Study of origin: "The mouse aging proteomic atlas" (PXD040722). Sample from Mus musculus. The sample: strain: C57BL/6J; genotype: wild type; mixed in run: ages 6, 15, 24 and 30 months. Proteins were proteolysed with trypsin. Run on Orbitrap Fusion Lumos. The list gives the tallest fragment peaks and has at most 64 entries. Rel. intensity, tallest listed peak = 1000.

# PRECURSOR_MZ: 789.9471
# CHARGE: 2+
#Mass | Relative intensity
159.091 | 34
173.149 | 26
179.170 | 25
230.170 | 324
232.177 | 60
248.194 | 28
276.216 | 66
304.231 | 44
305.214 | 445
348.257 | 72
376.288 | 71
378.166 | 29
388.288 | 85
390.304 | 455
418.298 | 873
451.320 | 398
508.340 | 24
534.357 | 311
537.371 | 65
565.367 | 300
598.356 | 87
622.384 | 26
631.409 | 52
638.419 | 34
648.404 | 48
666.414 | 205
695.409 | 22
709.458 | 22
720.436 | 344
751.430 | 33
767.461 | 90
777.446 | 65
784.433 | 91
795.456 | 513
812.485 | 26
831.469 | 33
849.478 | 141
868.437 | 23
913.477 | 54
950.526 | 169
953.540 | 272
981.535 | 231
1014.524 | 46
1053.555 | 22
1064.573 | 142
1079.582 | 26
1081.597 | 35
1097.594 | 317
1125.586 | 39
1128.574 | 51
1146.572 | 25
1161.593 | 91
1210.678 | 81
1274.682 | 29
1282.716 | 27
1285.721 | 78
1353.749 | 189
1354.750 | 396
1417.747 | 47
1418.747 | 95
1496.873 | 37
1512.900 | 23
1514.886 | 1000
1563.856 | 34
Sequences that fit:
#1 [TMTpro]-IFTEWM[Oxidation]K[TMTpro] [0.99]
Formula: C62[13C]14H117N11[15N]4O18S | Monoisotopic mass: 1577.8773 Da | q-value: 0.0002
Assigned peaks: 159.091 W immonium | 305.214 cleaved tag | 378.166 internal FTE | 390.304 a1 | 418.298 b1 | 451.320 y1 | 534.357 y2-CH4SO | 537.371 a2 | 565.367 b2 | 598.356 y2 | 638.419 a3 | 648.404 b3-H2O | 666.414 b3 | 720.436 y3-CH4SO | 767.461 a4 | 777.446 b4-H2O | 784.433 y3 | 795.456 b4 | 849.478 y4-CH4SO | 913.477 y4 | 950.526 y5-CH4SO | 953.540 a5 | 981.535 b5 | 1014.524 y5 | 1064.573 b6-CH4SO | 1097.594 y6-CH4SO | 1128.574 b6 | 1161.593 y6